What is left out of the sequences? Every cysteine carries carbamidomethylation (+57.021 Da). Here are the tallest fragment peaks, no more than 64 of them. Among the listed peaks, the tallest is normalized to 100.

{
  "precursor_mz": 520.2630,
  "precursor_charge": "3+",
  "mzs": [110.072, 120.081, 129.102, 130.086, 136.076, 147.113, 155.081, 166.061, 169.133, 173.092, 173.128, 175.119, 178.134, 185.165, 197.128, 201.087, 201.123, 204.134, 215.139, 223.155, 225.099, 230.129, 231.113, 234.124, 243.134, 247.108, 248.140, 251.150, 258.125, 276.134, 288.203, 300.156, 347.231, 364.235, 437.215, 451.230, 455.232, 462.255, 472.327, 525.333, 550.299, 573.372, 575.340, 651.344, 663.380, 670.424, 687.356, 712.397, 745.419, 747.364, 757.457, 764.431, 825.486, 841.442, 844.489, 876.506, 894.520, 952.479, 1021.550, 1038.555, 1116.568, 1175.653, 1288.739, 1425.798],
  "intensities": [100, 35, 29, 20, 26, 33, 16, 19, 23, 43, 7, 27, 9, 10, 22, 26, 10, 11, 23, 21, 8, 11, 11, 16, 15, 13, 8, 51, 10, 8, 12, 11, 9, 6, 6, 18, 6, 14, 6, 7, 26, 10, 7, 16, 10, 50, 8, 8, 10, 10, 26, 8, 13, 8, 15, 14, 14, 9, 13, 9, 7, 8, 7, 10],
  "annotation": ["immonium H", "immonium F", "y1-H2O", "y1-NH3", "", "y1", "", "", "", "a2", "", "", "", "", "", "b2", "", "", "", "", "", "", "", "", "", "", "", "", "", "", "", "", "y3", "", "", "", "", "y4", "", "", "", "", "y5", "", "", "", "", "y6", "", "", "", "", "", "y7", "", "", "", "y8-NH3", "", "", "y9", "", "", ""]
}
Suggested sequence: AELEFQEHLN[+0.9840]SLK, probability 0.99
Mass error: -0.2 ppm
Intensity explained: 33%
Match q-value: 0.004
Order not shown by the fragments: A1-E2, L3-E4, F5-Q6, S11-L12

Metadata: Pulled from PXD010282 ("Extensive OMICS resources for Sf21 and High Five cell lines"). The study's record names Spodoptera frugiperda and Trichoplusia ni. Recorded for this sample: strain: Sf21; material: cells; extract: tryptic peptides, high pH reversed-phase prefractionated; method: MaxQuant Andromeda peak list, HCD FTMS. Digestion was done with trypsin. Where isotope peaks gave a fragment's charge, it was converted to its singly charged m/z.